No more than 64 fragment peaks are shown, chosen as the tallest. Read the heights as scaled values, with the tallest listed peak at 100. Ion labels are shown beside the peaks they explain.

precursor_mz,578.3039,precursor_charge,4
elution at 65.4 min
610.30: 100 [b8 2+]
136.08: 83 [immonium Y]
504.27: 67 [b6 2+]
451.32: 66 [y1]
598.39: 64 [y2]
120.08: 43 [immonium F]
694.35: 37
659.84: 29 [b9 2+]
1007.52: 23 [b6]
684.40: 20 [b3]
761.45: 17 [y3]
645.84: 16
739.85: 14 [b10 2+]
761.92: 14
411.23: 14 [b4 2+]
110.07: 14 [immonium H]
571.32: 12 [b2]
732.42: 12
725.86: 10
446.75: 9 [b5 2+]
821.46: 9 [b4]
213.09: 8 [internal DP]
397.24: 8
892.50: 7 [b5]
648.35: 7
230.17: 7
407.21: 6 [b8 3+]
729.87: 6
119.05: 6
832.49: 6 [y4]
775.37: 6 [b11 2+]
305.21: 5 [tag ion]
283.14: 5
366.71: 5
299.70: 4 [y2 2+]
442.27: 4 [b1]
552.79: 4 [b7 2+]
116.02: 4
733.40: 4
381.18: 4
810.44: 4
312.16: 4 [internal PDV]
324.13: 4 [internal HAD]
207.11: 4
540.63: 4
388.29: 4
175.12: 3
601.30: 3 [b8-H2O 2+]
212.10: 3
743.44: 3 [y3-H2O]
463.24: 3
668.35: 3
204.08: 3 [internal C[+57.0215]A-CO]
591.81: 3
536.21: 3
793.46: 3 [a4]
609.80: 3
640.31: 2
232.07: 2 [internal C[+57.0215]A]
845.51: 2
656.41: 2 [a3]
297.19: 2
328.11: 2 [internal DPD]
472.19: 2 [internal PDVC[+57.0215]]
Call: [+304.2071]-HELHADPDVC[+57.0215]AYFK[+304.2071]
Posterior probability: 0.99
Close rivals: none
PTMs: a TMTpro tag on the N-terminus, carbamidomethylation on C10 and a TMTpro tag on K14
Theoretical neutral mass: 2309.1760 Da
Error: +4.5 ppm
Intensity explained: 78%
Bonds covered: 13 of 13
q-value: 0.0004
Protein match: Transmembrane protein 87B (Tmem87b, Q8BKU8)
Residues: 113-126
Observed mass: 2309.186 Da
Order not shown by the fragments: none

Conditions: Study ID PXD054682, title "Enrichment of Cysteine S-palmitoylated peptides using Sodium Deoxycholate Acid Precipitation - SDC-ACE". Species in the dataset: Acyrthosiphon pisum and Mus musculus. Conditions of this sample: material: tissue membrane protein fraction (pooled TMT mix of six tissues); tmt channels: kidney, heart, brain, liver, brown adipose tissue, white adipose tissue (2 replicates each), tissue mixture; extract: SDC-ACE enriched de-palmitoylated peptides; method: TMTpro labelling, high pH RP fractionation, Orbitrap Exploris 480, HCD; fraction: high pH fraction 04. Protease used: trypsin. Fragmentation used: HCD.